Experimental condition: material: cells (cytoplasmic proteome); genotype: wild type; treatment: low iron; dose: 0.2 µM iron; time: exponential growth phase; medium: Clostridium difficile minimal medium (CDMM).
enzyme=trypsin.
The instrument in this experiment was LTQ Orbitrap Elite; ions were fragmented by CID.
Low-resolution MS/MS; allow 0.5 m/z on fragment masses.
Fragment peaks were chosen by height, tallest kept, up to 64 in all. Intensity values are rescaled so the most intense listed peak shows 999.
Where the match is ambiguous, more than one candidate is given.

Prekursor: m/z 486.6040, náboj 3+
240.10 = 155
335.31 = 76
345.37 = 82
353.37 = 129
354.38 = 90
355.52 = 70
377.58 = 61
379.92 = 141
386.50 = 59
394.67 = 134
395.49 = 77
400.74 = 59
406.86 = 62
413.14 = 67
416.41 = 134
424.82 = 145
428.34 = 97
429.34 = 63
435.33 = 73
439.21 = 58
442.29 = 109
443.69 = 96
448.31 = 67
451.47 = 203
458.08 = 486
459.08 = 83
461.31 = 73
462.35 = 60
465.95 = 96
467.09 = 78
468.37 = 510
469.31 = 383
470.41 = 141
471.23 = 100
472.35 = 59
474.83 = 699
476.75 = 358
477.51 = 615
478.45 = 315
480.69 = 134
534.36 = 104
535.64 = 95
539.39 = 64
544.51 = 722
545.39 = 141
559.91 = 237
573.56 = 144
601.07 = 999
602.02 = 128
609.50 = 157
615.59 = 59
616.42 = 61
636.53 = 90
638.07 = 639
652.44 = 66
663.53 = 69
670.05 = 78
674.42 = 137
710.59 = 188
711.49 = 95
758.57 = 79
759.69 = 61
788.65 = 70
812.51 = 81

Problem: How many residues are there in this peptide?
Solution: Peptide length = 12 residues.

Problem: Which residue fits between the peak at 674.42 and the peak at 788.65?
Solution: Observed 114.23, residue mass 114.04, matched to asparagine (N).

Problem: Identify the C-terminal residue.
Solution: R, arginine.

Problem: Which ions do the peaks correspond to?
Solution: 240.10 b2-H2O, 394.67 y6 2+, 416.41 y3, 451.47 y7 2+, 468.37 b4-H2O, 480.69 p-H2O 3+, 539.39 b5-H2O, 544.51 y9 2+, 601.07 y10 2+, 652.44 b6-H2O, 674.42 y5, 788.65 y6

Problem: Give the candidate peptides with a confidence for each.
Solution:
1) EKIDALNEEIKR - very high